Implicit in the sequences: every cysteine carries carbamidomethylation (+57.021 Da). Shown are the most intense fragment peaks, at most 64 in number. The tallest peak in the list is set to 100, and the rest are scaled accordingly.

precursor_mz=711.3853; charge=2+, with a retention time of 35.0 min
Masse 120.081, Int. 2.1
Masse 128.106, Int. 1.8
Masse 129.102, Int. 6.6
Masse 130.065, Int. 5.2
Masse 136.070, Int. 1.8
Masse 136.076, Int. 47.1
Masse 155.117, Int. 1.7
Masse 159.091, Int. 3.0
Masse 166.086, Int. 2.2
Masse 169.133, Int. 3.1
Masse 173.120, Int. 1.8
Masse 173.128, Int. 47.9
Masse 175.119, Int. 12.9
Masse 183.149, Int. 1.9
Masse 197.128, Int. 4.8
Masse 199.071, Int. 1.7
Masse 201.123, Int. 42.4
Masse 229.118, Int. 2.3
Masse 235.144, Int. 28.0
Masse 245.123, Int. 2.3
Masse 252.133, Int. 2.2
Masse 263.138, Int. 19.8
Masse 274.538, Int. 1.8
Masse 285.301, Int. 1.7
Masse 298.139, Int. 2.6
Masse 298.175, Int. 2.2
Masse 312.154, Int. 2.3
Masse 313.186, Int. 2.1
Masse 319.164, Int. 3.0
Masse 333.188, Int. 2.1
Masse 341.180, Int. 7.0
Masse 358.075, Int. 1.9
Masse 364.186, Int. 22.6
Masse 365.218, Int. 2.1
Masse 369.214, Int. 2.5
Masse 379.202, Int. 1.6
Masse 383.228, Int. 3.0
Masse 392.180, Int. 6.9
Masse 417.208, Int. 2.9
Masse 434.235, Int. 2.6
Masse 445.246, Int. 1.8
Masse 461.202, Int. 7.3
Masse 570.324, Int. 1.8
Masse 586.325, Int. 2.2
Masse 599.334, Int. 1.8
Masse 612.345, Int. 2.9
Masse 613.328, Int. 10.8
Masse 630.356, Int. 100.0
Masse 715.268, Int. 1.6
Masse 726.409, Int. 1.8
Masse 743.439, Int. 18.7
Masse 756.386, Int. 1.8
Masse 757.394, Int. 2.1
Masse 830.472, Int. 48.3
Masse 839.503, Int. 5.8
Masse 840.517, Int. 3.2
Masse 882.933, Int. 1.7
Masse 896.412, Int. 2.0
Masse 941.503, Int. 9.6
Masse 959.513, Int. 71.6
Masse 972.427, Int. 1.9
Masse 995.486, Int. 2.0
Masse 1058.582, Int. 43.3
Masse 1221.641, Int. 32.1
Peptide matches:
* TVYVESIPVTASR	high
Formula: C63H104N16O21
Theoretical neutral mass: 1420.7562 Da
Error: -0.1 ppm
Backbone bonds with an ion: 9 of 12
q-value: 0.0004
Observed mass: 1420.756 Da
Stretches of unproven order: T1-V2, P8-V9, A11-S12
Labelled peaks: 630.356 [y6], 959.513 [y9], 830.472 [y8], 173.128 [a2], 136.076 [Y immonium], 1058.582 [y10], 201.123 [b2], 1221.641 [y11], 235.144 [int(VY-CO)], 364.186 [b3], 263.138 [int(VY)], 743.439 [y7], 175.119 [y1], 613.328 [y6-NH3], 941.503 [y9-H2O], 392.180 [int(YVE)], 197.128 [int(PV)], 169.133 [int(PV-CO)], 417.208 [y4-NH3], 612.345 [y6-H2O], 434.235 [y4], 369.214 [int(PVTA)], 229.118 [int(VE)], 245.123 [y2-NH3], 298.175 [int(SIP)], 333.188 [y3], 726.409 [y7-NH3], 445.246 [b4-H2O]

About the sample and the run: Proteolysis: trypsin. The data come from Orbitrap Fusion.